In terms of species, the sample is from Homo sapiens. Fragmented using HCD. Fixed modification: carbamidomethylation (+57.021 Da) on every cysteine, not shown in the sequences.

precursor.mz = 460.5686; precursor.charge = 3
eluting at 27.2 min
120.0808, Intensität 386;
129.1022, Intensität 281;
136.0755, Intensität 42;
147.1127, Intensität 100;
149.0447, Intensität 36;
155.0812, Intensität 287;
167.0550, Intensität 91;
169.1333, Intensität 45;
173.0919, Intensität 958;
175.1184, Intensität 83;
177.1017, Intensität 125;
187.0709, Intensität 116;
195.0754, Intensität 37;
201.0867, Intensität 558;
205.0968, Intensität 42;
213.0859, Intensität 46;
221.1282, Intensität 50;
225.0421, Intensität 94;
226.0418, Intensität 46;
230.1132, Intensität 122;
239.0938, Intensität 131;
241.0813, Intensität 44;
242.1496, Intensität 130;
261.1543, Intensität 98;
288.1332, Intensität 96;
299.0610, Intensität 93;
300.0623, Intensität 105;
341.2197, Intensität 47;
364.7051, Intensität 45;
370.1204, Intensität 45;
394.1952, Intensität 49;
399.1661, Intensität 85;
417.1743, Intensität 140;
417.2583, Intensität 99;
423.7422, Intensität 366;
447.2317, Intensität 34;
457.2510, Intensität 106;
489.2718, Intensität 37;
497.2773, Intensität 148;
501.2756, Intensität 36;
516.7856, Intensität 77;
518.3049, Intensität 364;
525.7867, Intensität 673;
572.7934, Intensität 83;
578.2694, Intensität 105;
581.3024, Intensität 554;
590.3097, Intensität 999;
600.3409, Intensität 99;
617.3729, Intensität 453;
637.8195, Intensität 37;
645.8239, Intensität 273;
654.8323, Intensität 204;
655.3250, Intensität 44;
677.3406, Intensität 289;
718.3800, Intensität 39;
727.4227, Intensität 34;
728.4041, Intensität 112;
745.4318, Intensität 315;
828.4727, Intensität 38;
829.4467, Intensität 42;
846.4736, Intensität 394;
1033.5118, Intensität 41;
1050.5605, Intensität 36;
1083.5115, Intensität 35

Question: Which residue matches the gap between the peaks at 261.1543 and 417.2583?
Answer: Observed 156.1040, residue mass 156.1011, matched to arginine (R).

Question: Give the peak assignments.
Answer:
261.1543,y3
417.2583,y4
518.3049,y5
617.3729,y6
745.4318,y7
846.4736,y8
423.7422,y8²⁺
497.2773,y9²⁺
1050.5605,y10
525.7867,y10²⁺
590.3097,y11²⁺
654.8323,y12²⁺
201.0867,b2
501.2756,y5-NH3
600.3409,y6-NH3
727.4227,y7-H2O
728.4041,y7-NH3
364.7051,y7-NH3²⁺
828.4727,y8-H2O
829.4467,y8-NH3
516.7856,y10-H2O²⁺
581.3024,y11-H2O²⁺
645.8239,y12-H2O²⁺
173.0919,a2
177.1017,int GF-CO
187.0709,int EG
205.0968,int GF
230.1132,int TQ
120.0808,immonium F

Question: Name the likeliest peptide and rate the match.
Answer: AEEGFTQVTRKGG - 99%

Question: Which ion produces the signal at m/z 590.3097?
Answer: The ion y11²⁺ gives the peak at m/z 590.3097; it corresponds to the last 11 residues (EGFTQVTRKGG), charge 2+.

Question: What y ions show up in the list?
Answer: y3, y4, y5, y6, y7, y8, y9, y10, y11 and y12.

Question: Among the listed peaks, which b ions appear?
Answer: b2.

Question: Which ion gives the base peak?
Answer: At m/z 590.3097 the ion is y11²⁺, which denotes the last 11 residues (EGFTQVTRKGG), charge 2+.